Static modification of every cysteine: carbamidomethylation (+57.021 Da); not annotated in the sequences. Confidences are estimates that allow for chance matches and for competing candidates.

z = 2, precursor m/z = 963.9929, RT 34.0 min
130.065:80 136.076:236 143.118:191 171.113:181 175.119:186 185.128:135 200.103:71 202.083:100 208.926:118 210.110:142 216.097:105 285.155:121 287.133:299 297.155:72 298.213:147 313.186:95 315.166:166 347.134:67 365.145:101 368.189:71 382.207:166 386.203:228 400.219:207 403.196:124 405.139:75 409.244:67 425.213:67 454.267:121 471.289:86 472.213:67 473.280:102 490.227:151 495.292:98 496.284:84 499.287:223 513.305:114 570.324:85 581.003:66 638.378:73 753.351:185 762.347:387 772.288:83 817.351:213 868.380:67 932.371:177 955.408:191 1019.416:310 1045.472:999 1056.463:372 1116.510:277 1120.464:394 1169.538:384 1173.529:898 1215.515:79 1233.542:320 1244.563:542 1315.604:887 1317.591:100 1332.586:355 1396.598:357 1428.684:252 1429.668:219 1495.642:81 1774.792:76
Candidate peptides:
  VSQALIAAGAPADCEAQVR - confident
Theoretical neutral mass: 1925.9629 Da
Share of listed intensity explained: 49%
Backbone bonds with an ion: 11 of 18
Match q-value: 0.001
Observed mass: 1925.971 Da
Annotation: y1 (175.12) | int AL (185.13) | int QA (200.10) | int SQ (216.10) | int SQA (287.13) | b3-H2O (297.16) | int ALI (298.21) | int QAL (313.19) | b3 (315.17) | b4-H2O (368.19) | b4 (386.20) | int SQAL (400.22) | a5 (471.29) | y4 (473.28) | b5 (499.29) | y6 (762.35) | y9 (1045.47) | y10 (1116.51) | y11 (1173.53) | y12 (1244.56) | y13 (1315.60) | y14 (1428.68)

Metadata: Cleavage enzyme: trypsin. Tandem mass spectra were obtained on Q Exactive by means of HCD fragmentation.